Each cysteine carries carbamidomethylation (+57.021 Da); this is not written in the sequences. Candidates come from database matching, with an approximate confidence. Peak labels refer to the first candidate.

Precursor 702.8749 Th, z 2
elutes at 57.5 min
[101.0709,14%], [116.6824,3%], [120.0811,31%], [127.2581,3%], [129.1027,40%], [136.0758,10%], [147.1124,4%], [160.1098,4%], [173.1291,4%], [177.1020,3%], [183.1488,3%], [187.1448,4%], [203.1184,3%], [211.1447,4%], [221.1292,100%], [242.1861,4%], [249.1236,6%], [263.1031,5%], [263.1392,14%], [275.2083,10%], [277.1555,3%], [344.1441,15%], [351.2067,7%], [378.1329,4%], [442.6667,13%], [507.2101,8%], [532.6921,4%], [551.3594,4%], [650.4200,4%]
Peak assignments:
147.11 y1 +K
275.21 y2 +K
551.36 y4 +YL
650.42 y5 +V
249.12 b2 +TF
129.10 y1-H2O
221.13 a2
242.19 internal-LK
263.10 internal-FD
263.14 internal-YV
277.16 internal-LY
344.14 internal-DDL
378.13 internal-FDD
507.21 internal-DDLY
120.08 imm. F
136.08 imm. Y
Likeliest peptide: TFDDLYVYLKK (high)
PTMs: none
Theoretical neutral mass: 1403.7337 Da
Cleavages seen: 5 of 10
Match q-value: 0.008
Stretches of unproven order: T1-F2, D3-Y6, Y8-L9

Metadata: The sample: material: cell pellet. Proteins were subjected to digestion with trypsin. For these measurements the instrument was Q Exactive.